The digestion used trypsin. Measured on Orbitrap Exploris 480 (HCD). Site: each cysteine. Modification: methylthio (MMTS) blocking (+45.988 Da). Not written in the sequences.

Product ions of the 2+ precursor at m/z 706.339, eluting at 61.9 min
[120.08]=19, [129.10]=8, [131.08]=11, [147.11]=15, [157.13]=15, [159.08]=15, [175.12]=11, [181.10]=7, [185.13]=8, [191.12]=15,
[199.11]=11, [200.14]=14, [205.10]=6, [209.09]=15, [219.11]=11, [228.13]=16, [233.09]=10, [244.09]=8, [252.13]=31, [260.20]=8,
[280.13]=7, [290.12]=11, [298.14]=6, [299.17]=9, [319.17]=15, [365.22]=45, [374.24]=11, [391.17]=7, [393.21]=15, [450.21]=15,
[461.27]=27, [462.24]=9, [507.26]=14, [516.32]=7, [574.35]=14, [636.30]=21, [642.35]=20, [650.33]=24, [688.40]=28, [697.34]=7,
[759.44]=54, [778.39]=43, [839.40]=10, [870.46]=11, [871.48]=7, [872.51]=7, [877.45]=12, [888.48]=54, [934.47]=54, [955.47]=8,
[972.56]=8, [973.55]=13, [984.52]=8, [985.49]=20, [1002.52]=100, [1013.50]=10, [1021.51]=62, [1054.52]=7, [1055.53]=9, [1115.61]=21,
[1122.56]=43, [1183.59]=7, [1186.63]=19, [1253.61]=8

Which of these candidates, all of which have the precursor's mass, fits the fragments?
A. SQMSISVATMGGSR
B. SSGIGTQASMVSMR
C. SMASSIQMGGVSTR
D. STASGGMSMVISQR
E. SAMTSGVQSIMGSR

Answer: E (SAMTSGVQSIMGSR). Compare the matched b and y ions: 3 for A, 1 for B, 3 for C, 1 for D and 12 for E.

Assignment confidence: secure
Marked peaks: 1021.51 y10, 934.47 y9, 778.39 y7, 1122.56 y11, 650.33 y6, 319.17 y3, 450.21 y4, 159.08 b2, 877.45 y8, 290.12 b3, 131.08 a2, 175.12 y1, 391.17 b4
Apparently also in the isolation window: EPALNEANLSNLK [z=2] - 147.11 y1, 260.20 y2, 298.14 b3, 374.24 y3, 461.27 y4, 574.35 y5, 688.40 y6, 759.44 y7, 888.48 y8, 1002.52 y9